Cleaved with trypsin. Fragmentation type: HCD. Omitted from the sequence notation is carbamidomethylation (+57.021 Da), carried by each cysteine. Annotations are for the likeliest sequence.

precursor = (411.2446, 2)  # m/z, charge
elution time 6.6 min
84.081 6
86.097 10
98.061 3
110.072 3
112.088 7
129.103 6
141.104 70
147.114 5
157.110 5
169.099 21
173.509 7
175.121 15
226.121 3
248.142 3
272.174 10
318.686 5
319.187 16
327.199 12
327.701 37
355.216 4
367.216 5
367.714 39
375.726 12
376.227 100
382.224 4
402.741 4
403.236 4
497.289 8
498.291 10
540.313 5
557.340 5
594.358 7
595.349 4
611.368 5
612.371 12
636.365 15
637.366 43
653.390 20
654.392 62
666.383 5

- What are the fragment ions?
  y1 at 175.12, y2 at 272.17, y5 at 653.39, y5++ at 327.20, y6++ at 375.73, b2 at 169.10, y1-H2O at 157.11, y5-NH3 at 636.37, y5-NH3++ at 318.69, y6-NH3++ at 367.22, b3-H2O at 248.14, a2 at 141.10, int PQR at 382.22, R-NH3 immonium at 112.09

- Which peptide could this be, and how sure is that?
  APPQRPR - confident

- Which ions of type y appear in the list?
  y1, y2, y5 and y6.

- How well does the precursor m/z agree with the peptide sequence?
  The m/z calculates to 411.2407, so the error is +9.6 ppm.